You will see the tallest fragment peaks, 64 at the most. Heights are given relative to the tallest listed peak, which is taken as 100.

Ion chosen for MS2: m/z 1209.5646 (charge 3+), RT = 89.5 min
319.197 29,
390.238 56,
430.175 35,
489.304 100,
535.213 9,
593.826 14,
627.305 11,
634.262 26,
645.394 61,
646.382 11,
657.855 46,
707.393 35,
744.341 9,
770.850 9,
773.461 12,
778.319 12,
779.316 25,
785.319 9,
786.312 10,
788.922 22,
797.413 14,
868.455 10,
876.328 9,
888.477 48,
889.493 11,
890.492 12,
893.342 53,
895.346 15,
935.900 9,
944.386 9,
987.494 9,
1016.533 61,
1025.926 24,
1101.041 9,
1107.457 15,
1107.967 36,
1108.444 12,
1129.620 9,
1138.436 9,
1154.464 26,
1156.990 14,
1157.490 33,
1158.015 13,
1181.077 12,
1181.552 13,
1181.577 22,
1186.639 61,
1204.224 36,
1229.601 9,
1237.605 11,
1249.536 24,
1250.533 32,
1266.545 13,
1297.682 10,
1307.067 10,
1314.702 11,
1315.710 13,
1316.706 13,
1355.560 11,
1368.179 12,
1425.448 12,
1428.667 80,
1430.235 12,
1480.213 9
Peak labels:
  319.197 y3
  390.238 y4
  430.175 b3
  634.262 b5
  778.319 b7
  876.328 b8-NH3
  893.342 b8
  987.494 y18++
  1181.077 y22++
  1181.577 y22++ isotope
  1237.605 y23++
  1249.536 b11-NH3
  1250.533 b11-NH3 isotope
  1266.545 b11
Interpretation: NWEGFGSDPYLSGENAYFYTQGIQDQGVIATAK (probable, 85%)
Modifications: none; Monoisotopic mass: 3625.6638 Da; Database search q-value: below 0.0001; Measured neutral mass: 3625.672 Da

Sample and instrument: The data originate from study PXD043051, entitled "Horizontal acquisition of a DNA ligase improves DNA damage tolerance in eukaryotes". Source species: Adineta vaga. Sample details: material: whole animal soluble protein extract. The peptides result from digestion with trypsin. Instrument | timsTOF Pro.